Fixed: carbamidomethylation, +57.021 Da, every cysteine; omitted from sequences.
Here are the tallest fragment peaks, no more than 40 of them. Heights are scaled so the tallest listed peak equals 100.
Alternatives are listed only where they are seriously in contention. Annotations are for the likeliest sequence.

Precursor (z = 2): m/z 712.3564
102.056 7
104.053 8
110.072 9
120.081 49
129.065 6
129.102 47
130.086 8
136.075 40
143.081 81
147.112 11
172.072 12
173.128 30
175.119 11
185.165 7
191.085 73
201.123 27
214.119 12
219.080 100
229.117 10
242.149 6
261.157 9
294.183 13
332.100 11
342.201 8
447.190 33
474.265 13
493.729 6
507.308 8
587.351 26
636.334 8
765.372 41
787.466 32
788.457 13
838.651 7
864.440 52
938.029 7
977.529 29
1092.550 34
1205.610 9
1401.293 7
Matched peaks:
147.11,y1
294.18,y2
636.33,y5
765.37,y6
864.44,y7
977.53,y8
1092.55,y9
219.08,b2
447.19,b4
129.10,y1-H2O
130.09,y1-NH3
191.09,a2
201.12,LD-CO internal
229.12,LD internal
261.16,LF internal
342.20,LDI internal
102.06,immonium E
104.05,immonium M
120.08,immonium F
Putative peptide: SMLDIVENDLFK (confidence 0.90)
Mods: none
Molecular formula: C63H102N14O21S
Calculated monoisotopic mass: 1422.7065 Da
Precursor mass error: -5.8 ppm
Matched intensity: 62%
Bond coverage: 8 of 11
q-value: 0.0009
Measured neutral mass: 1422.698 Da
Stretches of unproven order: S1-M2, N8-L10

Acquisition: The sample material stems from Nematostella vectensis. Enzyme used for proteolysis: trypsin. Data were collected with HCD fragmentation on Q Exactive.